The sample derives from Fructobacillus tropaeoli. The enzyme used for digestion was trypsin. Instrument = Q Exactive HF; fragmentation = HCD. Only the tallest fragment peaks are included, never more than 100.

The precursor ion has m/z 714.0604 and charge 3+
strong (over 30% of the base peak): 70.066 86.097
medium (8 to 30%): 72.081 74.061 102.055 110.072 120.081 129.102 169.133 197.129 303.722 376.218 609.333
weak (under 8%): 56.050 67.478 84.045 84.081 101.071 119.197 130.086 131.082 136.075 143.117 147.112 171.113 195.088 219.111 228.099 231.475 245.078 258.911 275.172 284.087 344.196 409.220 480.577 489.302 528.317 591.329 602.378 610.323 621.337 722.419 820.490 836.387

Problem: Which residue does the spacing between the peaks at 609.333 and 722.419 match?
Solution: They sit 113.086 apart, and that matches leucine or isoleucine (L/I) (residue mass 113.084).

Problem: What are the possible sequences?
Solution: HGTISLIEDGTPVFALLTQK - 99%

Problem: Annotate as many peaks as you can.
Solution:
* 70.066 = immonium P
* 72.081 = immonium V
* 74.061 = y1++
* 84.045 = immonium E-H2O
* 84.081 = immonium K-NH3
* 86.097 = immonium L/I
* 101.071 = immonium Q
* 102.055 = immonium E
* 110.072 = immonium H
* 120.081 = immonium F
* 129.102 = y1-H2O+
* 130.086 = y1-NH3+
* 147.112 = y1+
* 169.133 = internal PV-CO
* 195.088 = b2+
* 197.129 = internal PV
* 219.111 = internal FA
* 245.078 = internal ED
* 275.172 = y2+
* 344.196 = internal PVF
* 376.218 = y3+
* 409.220 = b4+
* 489.302 = y4+
* 528.317 = internal PVFAL
* 591.329 = b6-H2O+
* 602.378 = y5+
* 609.333 = b6+
* 722.419 = b7+
* 820.490 = y7+

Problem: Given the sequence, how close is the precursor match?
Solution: Calculated m/z: 714.0598; error: +0.8 ppm.

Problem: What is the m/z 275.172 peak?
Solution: Assignment for m/z 275.172: y2+, i.e. the last 2 residues (QK), charge 1+.

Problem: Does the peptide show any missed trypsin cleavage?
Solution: None were missed.